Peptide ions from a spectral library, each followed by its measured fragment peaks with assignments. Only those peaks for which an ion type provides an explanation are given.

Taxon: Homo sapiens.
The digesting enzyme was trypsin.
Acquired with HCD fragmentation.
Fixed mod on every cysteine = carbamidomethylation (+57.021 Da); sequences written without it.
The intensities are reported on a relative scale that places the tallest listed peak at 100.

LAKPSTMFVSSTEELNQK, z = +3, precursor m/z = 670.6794
101.0715	14	imm Q
102.0555	7	imm E
104.0534	20	imm M
120.0812	100	imm F
129.1025	78	y1-18
130.0863	7	y1-17
147.1128	12	y1
157.1340	11	a2
175.0715	7	SS internal
185.1285	12	b2
187.1079	7	VS internal
200.1394	13	AK internal
231.0978	6	TE internal
243.1095	6	NQ internal
258.1435	11	y2-17
275.1708	10	y2
313.2230	8	b3
372.1875	13	y3-17
389.2157	36	y3
417.1813	7	PSTM internal
422.2145	10	y7-18(2+)
431.2188	7	y7(2+)
438.7353	15	b8(2+)
502.2987	24	y4
564.2509	12	PSTMF internal
598.3547	7	b6
631.3410	33	y5
663.3130	9	PSTMFV internal
729.3968	53	b7
760.3848	38	y6
858.4467	7	b8-18
861.4314	36	y7
876.4656	77	b8
948.4630	34	y8
975.5302	15	b9
1017.4877	7	y9-18
1035.4951	76	y9
1134.5612	12	y10
Reliability: 0.99

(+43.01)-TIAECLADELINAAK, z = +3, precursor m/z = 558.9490
102.0552	35	imm E
129.1021	78	y1-18
130.0863	23	y1-17
133.0428	26	imm C(cam)
145.0605	53	b1
147.1123	37	y1
157.1337	12	IA-28 internal
185.1273	22	IA internal
187.0716	13	AD internal
199.1804	42	LI-28 internal
201.0868	26	AE internal
201.1240	15	y2-17
215.1393	24	EL-28 internal
217.0816	16	DE-28 internal
218.1498	20	y2
227.1760	27	LI internal
228.1339	16	IN internal
240.1336	100	b2-18
243.1342	20	EL internal
245.0762	28	DE internal
246.1270	23	CL-28 internal
258.1444	41	b2
274.1231	16	CL internal
289.1870	24	y3
290.0808	18	EC internal
299.1697	16	INA internal
314.1702	7	IAE internal
329.1810	43	b3
345.1581	14	CLA internal
358.1602	17	DEL internal
361.1176	34	AEC internal
386.2030	21	y4-17
403.2285	56	y4
458.2251	26	b4
474.1996	15	IAEC internal
516.3129	86	y5
629.3976	51	y6
758.4405	23	y7
873.4671	57	y8
944.5046	51	y9
Reliability: 0.99

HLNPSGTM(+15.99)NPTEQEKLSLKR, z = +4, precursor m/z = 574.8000
101.0716	19	imm Q
102.0557	28	imm E
110.0719	100	imm H
158.0927	9	y1-17
175.1195	61	y1
181.0974	8	PT-18 internal
199.1083	11	PT internal
212.1035	10	NP internal
223.1556	17	a2
251.1510	28	b2
262.0864	7	M(+15.99)N internal
345.1734	16	b7-18(2+)
347.1830	26	b3-18
365.1937	26	b3
443.5898	9	y11(3+)
503.3308	22	y4
549.2863	11	b5
606.3024	12	b6
616.4161	20	y5
656.3674	9	y11-17(2+)
664.8834	47	y11(2+)
689.3354	24	b7-18
707.3469	13	b7
713.3894	10	y12-17(2+)
721.9089	10	y12(2+)
744.5041	11	y6
873.5502	9	y7
1001.6066	12	y8
1130.6401	7	y9
Reliability: 0.99